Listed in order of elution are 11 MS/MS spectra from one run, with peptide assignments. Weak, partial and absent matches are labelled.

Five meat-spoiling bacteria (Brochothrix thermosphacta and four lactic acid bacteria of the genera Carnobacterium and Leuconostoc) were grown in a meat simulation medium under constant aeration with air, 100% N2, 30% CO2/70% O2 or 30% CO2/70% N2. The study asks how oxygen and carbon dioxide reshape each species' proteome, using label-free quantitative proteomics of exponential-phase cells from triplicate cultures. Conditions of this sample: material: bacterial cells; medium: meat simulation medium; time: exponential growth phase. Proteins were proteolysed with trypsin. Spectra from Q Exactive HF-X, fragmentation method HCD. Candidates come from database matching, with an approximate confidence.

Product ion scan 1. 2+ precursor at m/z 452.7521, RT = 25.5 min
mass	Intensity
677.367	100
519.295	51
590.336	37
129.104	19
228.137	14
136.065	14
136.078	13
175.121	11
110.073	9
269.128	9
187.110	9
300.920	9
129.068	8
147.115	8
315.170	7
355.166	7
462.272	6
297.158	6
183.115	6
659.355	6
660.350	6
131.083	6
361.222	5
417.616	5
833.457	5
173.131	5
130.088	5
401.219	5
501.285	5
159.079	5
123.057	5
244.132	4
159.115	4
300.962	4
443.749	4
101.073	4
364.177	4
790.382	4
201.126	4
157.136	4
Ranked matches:
1) AGVSAGTVSR - 99%
Calculated mass: 903.4774 Da; Bond coverage: 8 of 9; Measured neutral mass: 903.490 Da; Residues whose order the peaks leave open: V8-S9
Assignments:
101.073  a(2)
129.068  b(2)
131.083  int SA-CO
159.079  int SA
159.115  int VS-CO
173.131  int TV-CO
175.121  y(1)
183.115  int TV-H2O
187.110  int VS
201.126  int TV
228.137  b(3)
244.132  int GVS
297.158  b(4)-H2O
315.170  b(4)
361.222  y(3)
443.749  precursor-H2O++
462.272  y(4)
501.285  y(5)-H2O
519.295  y(5)
590.336  y(6)
659.355  y(7)-H2O
677.367  y(7)
833.457  y(9)

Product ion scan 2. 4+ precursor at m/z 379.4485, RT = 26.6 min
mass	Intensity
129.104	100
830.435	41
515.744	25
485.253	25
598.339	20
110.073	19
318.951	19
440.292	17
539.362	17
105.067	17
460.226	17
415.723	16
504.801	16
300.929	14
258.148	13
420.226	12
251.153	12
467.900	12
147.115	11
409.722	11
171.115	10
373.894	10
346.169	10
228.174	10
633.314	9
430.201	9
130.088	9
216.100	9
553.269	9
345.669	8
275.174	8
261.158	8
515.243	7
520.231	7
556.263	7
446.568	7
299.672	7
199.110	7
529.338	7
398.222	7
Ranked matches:
1) ILHM(+15.99)ADGKIDEEK - 99%
Calculated mass: 1513.7446 Da; Bond coverage: 6 of 12; Measured neutral mass: 1513.765 Da; Residues whose order the peaks leave open: H3-D6, G7-K8, D10-E12
Assignments:
110.073  H immonium
129.104  y(1)-H2O
130.088  y(1)-NH3
147.115  y(1)
258.148  y(2)-H2O
409.722  y(7)++
430.201  y(11)+++
467.900  y(12)+++
520.231  y(4)
633.314  y(5)
Probably mixed in: KPTLVLSHNK/3 at m/z 379.57, with y(2) 261.158, y(3) 398.222, b(4) 440.292, y(4) 485.253, b(5) 539.362, y(5) 598.339

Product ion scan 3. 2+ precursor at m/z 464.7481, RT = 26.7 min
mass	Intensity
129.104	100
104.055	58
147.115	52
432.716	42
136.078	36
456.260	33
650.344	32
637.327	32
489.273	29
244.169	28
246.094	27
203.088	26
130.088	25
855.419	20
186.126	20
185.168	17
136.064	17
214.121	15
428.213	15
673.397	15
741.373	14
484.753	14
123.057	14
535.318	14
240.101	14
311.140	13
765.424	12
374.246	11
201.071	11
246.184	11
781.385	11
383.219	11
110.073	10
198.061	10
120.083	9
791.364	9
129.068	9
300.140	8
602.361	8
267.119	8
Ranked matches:
1) YKETYPK - 98%
Calculated mass: 927.4702 Da; Bond coverage: 4 of 6; Measured neutral mass: 927.482 Da; Residues whose order the peaks leave open: E3-Y5
Assignments:
130.088  y(1)-NH3
136.078  Y immonium
147.115  y(1)
244.169  y(2)
637.327  y(5)
765.424  y(6)

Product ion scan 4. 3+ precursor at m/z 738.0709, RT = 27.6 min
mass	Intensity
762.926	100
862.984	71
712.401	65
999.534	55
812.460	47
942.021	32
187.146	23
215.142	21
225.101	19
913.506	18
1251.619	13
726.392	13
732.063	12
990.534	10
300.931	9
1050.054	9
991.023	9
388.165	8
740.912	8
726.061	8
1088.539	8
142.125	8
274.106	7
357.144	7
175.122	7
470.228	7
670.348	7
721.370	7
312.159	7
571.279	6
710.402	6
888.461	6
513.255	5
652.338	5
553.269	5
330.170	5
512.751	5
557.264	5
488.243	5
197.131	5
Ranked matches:
1) LTDGTTVTPNNTASRPSKPVR - 90%
Calculated mass: 2211.1608 Da; Bond coverage: 9 of 20; Measured neutral mass: 2211.191 Da; Residues whose order the peaks leave open: P9-V20
Assignments:
175.122  y(1)
187.146  a(2)
197.131  b(2)-H2O
215.142  b(2)
274.106  int TDG
312.159  b(3)-H2O
330.170  b(3)
470.228  b(5)-H2O
488.243  b(5)
571.279  b(6)-H2O
670.348  b(7)-H2O
712.401  y(13)++
732.063  precursor-H2O+++
762.926  y(14)++
812.460  y(15)++
862.984  y(16)++
913.506  y(17)++
942.021  y(18)++
990.534  y(19)-H2O++
991.023  y(19)-NH3++
999.534  y(19)++
1050.054  y(20)++

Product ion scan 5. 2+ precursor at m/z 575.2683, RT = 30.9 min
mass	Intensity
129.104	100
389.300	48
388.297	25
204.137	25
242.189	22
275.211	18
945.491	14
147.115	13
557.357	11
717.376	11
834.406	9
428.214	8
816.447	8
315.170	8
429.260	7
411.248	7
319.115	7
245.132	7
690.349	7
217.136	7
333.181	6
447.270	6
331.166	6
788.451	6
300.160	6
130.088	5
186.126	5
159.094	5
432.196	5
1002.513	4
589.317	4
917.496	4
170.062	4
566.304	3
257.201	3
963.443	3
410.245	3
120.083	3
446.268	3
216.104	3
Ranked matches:
1) WESDQVETR - 90%
Calculated mass: 1148.5098 Da; Bond coverage: 2 of 8; Measured neutral mass: 1148.522 Da; Residues whose order the peaks leave open: S3-R9
Assignments:
159.094  W immonium
834.406  y(7)
963.443  y(8)

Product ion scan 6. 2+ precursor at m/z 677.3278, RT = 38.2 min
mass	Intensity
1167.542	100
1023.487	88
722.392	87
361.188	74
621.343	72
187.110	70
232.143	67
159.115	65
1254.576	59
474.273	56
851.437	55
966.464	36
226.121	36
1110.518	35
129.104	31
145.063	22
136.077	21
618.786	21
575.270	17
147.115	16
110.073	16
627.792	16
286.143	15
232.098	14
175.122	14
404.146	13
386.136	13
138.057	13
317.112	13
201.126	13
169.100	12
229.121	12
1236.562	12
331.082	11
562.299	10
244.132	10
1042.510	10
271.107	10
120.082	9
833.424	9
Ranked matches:
1) VSGSGDETFIEGR - 99%
Calculated mass: 1352.6208 Da; Bond coverage: 12 of 12; Measured neutral mass: 1352.641 Da; Residues whose order the peaks leave open: none
Assignments:
120.082  F immonium
145.063  int SG
159.115  a(2)
169.100  b(2)-H2O
175.122  y(1)
187.110  b(2)
226.121  b(3)-H2O
232.098  int SGS
232.143  y(2)
244.132  b(3)
317.112  int GSGD
361.188  y(3)
474.273  y(4)
575.270  y(11)-H2O++
618.786  y(12)-H2O++
621.343  y(5)
627.792  y(12)++
722.392  y(6)
833.424  y(7)-H2O
851.437  y(7)
966.464  y(8)
1023.487  y(9)
1110.518  y(10)
1167.542  y(11)
1236.562  y(12)-H2O
1254.576  y(12)

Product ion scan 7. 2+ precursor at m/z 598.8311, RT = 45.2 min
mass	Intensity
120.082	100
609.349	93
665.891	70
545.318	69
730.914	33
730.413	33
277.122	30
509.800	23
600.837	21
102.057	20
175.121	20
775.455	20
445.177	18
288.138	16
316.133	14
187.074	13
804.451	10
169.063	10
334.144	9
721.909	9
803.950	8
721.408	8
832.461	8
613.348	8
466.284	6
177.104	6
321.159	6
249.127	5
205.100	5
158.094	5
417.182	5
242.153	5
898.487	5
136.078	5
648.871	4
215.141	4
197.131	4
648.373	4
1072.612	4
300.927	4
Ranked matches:
1) NALDGLPINNR - 90%
Calculated mass: 1195.6309 Da; Bond coverage: 3 of 10; Measured neutral mass: 1195.648 Da; Residues whose order the peaks leave open: N1-L3, D4-L6, P7-N10
Assignments:
158.094  a(2)
169.063  b(2)-NH3
175.121  y(1)
613.348  y(5)
898.487  y(8)

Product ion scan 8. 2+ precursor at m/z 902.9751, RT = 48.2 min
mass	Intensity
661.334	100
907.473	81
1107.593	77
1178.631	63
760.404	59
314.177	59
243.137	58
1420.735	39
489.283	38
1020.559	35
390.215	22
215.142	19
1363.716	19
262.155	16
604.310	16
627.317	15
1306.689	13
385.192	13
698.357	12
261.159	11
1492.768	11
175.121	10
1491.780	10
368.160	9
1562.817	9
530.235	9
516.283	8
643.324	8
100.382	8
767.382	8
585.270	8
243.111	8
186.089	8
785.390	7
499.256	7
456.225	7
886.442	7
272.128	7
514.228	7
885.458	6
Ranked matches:
1) IEAAGGQASLFVGDVQSR - 99%
Calculated mass: 1803.9115 Da; Bond coverage: 16 of 17; Measured neutral mass: 1803.936 Da; Residues whose order the peaks leave open: I1-E2
Assignments:
175.121  y(1)
186.089  int GQ
215.142  a(2)
243.111  int GGQ
243.137  b(2)
262.155  y(2)
272.128  int EAA
314.177  b(3)
390.215  y(3)
489.283  y(4)
499.256  b(6)
604.310  y(5)
627.317  b(7)
643.324  y(6)-H2O
661.334  y(6)
698.357  b(8)
760.404  y(7)
767.382  b(9)-H2O
785.390  b(9)
907.473  y(8)
1020.559  y(9)
1107.593  y(10)
1178.631  y(11)
1306.689  y(12)
1363.716  y(13)
1420.735  y(14)
1491.780  y(15)
1562.817  y(16)

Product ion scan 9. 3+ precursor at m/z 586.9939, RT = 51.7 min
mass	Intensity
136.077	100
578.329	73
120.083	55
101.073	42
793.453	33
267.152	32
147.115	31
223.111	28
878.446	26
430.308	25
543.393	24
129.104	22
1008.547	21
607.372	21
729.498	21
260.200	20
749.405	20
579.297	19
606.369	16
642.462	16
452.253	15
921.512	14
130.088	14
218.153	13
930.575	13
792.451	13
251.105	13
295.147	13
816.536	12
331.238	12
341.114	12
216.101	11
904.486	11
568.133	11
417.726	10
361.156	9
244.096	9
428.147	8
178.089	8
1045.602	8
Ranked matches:
1) FGPDLKPVAPTFDINK - 60%
Measured neutral mass: 1757.960 Da
Assignments:
120.083  F immonium
130.088  y(1)-NH3
147.115  y(1)
417.726  y(7)++

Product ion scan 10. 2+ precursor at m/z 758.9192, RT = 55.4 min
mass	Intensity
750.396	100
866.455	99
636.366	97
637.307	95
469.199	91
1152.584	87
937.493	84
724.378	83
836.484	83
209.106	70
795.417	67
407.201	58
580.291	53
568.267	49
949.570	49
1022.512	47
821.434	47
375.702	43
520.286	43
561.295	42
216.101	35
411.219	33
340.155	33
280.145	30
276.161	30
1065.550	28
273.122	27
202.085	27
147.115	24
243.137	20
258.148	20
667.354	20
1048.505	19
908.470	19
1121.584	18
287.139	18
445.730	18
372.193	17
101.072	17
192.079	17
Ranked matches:
1) (-17.03)-QDLEVISLPGAHVR - 90%
Calculated mass: 1515.8045 Da; Bond coverage: 5 of 13; Measured neutral mass: 1515.824 Da; Residues whose order the peaks leave open: Q1-L3, S7-L8, P9-R14
Assignments:
101.072  Q immonium
340.155  b(3)
469.199  b(4)
568.267  b(5)
636.366  y(6)
836.484  y(8)
949.570  y(9)
Probably mixed in: AHASNVGIASNVSQAAAGFLMEK/3 at m/z 758.40, with y(1) 147.115, b(2) 209.106, y(2) 276.161, b(3) 280.145, y(3) 407.201, y(4) 520.286, b(6) 580.291, y(5) 667.354, y(6) 724.378, b(8) 750.396, y(7) 795.417, b(9) 821.434, y(8) 866.455, b(10) 908.470, y(9) 937.493, b(11) 1022.512, y(10) 1065.550, b(12) 1121.584, y(11) 1152.584

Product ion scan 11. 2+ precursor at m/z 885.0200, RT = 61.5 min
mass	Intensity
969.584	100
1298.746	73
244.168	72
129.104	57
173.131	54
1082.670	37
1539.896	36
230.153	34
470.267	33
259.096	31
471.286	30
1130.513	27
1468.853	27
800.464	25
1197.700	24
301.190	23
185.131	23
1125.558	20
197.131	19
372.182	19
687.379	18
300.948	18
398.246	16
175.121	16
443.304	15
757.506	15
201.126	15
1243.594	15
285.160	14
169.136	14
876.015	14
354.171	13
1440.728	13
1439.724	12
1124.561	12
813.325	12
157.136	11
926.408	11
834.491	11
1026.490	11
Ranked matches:
1) TKAGITDLPDTLLAAIR - 99%
Calculated mass: 1768.0094 Da; Bond coverage: 9 of 16; Measured neutral mass: 1768.025 Da; Residues whose order the peaks leave open: G4-I5, P9-D10, T11-I16
Assignments:
157.136  int LA-CO
175.121  y(1)
185.131  int LA
230.153  b(2)
301.190  b(3)
687.379  b(7)
757.506  y(7)
800.464  b(8)
834.491  y(16)++
876.015  precursor-H2O++
969.584  y(9)
1082.670  y(10)
1197.700  y(11)
1298.746  y(12)
1468.853  y(14)
1539.896  y(15)